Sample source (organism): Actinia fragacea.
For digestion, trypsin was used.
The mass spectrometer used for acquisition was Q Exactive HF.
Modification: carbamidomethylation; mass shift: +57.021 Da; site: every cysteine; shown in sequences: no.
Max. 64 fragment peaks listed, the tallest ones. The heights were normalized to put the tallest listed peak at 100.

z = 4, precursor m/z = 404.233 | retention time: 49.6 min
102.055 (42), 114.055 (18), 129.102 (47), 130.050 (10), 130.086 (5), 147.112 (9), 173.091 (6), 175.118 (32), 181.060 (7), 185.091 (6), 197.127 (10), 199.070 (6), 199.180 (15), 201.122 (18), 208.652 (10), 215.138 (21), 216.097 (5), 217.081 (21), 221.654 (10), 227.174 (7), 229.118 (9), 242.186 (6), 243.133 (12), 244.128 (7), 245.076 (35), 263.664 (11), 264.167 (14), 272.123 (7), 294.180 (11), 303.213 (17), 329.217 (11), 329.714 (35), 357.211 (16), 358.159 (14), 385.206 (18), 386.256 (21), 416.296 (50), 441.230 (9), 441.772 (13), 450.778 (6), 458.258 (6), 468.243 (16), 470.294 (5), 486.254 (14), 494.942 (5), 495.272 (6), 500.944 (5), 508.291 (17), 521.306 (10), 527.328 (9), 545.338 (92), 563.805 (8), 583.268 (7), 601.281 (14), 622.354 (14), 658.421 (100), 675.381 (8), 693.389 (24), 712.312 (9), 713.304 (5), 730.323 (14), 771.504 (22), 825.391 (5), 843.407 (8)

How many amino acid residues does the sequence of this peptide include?
Residues: 15.

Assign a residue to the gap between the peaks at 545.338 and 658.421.
The gap is 113.083, which matches leucine or isoleucine (L/I), residue mass 113.084.

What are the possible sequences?
IQKSAGEEIIGVLEK
ID confidence: 0.99

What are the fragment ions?
* 658.421 = y6
* 545.338 = y5
* 129.102 = y1-H2O
* 102.055 = Imm-E
* 329.714 = y6^2
* 771.504 = y7
* 386.256 = y7^2
* 264.167 = y5-H2O^2
* 441.772 = y8-H2O^2
* 147.112 = y1
* 527.328 = y5-H2O
* 843.407 = b8
* 563.805 = b11^2
* 458.258 = y13^3
* 450.778 = y8^2
* 130.086 = y1-NH3
* 470.294 = y4-H2O
* 500.944 = y14^3

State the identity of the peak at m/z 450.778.
At m/z 450.778 the ion is y8^2, which denotes the last 8 residues (EIIGVLEK), charge 2+.